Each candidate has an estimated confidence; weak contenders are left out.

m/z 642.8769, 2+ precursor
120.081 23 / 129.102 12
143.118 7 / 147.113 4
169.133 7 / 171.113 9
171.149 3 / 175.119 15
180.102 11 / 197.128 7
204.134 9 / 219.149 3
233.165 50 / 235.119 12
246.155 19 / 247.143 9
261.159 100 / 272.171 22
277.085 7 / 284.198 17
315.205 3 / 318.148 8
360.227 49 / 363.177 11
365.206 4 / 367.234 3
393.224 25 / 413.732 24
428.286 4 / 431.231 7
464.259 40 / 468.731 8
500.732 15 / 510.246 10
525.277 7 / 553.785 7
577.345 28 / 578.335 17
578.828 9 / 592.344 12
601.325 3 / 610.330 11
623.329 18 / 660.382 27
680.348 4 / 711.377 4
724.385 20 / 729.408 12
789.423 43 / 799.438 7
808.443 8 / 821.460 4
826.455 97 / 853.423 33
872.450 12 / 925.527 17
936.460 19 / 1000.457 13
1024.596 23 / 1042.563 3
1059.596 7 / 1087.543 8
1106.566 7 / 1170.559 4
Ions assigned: 147.113 (y1), 204.134 (y2), 592.344 (y5), 729.408 (y6), 365.206 (y6^2), 826.455 (y7), 413.732 (y7^2), 925.527 (y8), 1024.596 (y9), 261.159 (b2), 360.227 (b3), 821.460 (b7), 129.102 (y1-H2O), 233.165 (a2), 143.118 (internal-IG-CO), 169.133 (internal-VP-CO), 171.113 (internal-IG), 197.128 (internal-VP), 219.149 (internal-FV-CO), 235.119 (internal-PH), 247.143 (internal-FV), 363.177 (internal-PHQ), 510.246 (internal-PHQF), 623.329 (internal-PHQFI), 680.348 (internal-PHQFIG), 120.081 (immonium F)
Interpretation: IFVVPHQFIGK (0.99)
Molecular formula: C64H97N15O13
Precursor mass error: +0.2 ppm
Taxon: Homo sapiens
Measured neutral mass: 1283.739 Da

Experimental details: This one is from Homo sapiens. Ions fragmented via HCD.